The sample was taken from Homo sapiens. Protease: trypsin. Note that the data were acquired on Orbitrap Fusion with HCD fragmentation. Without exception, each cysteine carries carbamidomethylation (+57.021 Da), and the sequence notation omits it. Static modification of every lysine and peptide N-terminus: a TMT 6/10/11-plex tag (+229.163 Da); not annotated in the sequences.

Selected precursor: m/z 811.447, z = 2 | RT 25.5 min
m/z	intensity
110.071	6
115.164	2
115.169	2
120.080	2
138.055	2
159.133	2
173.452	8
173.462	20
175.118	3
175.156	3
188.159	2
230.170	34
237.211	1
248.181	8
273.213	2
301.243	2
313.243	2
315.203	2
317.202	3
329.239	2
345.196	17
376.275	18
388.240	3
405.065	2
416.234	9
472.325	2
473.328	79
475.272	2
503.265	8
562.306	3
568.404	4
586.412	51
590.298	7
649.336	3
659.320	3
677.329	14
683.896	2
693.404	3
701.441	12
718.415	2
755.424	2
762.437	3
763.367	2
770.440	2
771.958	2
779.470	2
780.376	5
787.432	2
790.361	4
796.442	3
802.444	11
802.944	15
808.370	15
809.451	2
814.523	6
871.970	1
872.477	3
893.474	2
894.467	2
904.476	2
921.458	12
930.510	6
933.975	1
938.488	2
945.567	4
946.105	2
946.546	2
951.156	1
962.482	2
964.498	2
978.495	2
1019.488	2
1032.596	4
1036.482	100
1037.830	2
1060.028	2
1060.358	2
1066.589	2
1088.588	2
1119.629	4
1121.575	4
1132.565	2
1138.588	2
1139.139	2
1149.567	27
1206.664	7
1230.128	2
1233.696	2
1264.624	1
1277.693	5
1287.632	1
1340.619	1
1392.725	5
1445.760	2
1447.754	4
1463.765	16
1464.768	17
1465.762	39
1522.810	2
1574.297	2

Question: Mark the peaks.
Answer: 376.275 is y1 +K, 473.328 is y2 +P, 586.412 is y3 +L, 701.441 is y4 +D, 814.523 is y5 +L, 945.567 is y6 +M, 1032.596 is y7 +S, 1119.629 is y8 +S, 1206.664 is y9 +S, 1277.693 is y10 +A, 345.196 is b1 +D, 416.234 is b2 +A, 503.265 is b3 +S, 590.298 is b4 +S, 677.329 is b5 +S, 808.370 is b6 +M, 921.458 is b7 +L, 1036.482 is b8 +D, 1149.567 is b9 +L, 568.404 is y3-H2O, 659.320 is b5-H2O, 790.361 is b6-H2O, 317.202 is a1, 388.240 is a2, 475.272 is a3, 562.306 is a4, 649.336 is a5, 780.376 is a6, 1121.575 is a9, 802.444 is prec-H2O^2, 230.170 is tag ion, 802.944 is prec-H2O^2 M+1

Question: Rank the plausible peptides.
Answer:
#1 DASSSMLDLPK (prob. 0.99)

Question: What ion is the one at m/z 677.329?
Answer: The signal at m/z 677.329 corresponds to b5, namely the first 5 residues (DASSS), charge 1+.

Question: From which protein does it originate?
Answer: Cilia- and flagella-associated protein 161 (CFAP161, Q6P656), residues 273 to 283.

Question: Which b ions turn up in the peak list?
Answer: b1, b2, b3, b4, b5, b6, b7, b8 and b9.